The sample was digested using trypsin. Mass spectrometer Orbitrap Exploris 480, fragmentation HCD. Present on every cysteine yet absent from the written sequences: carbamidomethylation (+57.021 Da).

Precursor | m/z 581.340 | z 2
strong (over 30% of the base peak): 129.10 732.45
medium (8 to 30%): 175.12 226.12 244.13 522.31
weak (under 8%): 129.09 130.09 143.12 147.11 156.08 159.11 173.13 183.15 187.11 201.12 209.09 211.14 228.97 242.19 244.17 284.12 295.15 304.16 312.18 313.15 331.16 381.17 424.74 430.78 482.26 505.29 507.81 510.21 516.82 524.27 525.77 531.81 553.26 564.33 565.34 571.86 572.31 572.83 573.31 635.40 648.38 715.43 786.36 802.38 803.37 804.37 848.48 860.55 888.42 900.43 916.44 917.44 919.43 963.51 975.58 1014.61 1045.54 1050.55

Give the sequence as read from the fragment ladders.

Precursor m/z 581.340 at 2+ works out to 1160.665 Da neutral mass.

Reading from the C-terminal end, the y series starts at water plus a proton (19.018):
y1 175.12: +156.10 = R
y2 312.18: +137.06 = H
y4 522.31: +210.13 = a gap that could be L/I + P
y5 635.40: +113.09 = L/I
y6 732.45: +97.05 = P
y7 860.55: +128.10 = K
y8 975.58: +115.03 = D
How far from the last y ion to MH+? 186.09 = a gap that could be W, or S + V

The steps fix [gap 186.09]DKPL[gap 210.13]HR, where a mass stands for residues that they leave open. Mass does not tell L from I, so L stands for either.

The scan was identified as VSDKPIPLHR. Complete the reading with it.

186.09 = VS (calculated 186.100)
210.13 = PL (calculated 210.137)
Total: 1160.667 Da calculated, 1160.665 Da from the precursor.

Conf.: very high
Assignments:
| m/z | ion |
|---|---|
| 732.45 | y6 |
| 522.31 | y4 |
| 175.12 | y1 |
| 430.78 | y7++ |
| 313.15 | internal SDK-H2O |
| 331.16 | internal SDK |
| 531.81 | y9++ |
| 635.40 | y5 |
| 295.15 | y2-NH3 |
| 975.58 | y8 |
| 159.11 | a2 |
| 187.11 | b2 |
| 505.29 | y4-NH3 |
| 860.55 | y7 |
| 312.18 | y2 |
| 715.43 | y6-NH3 |
| 572.83 | precursor-NH3++ |
| 284.12 | b3-H2O |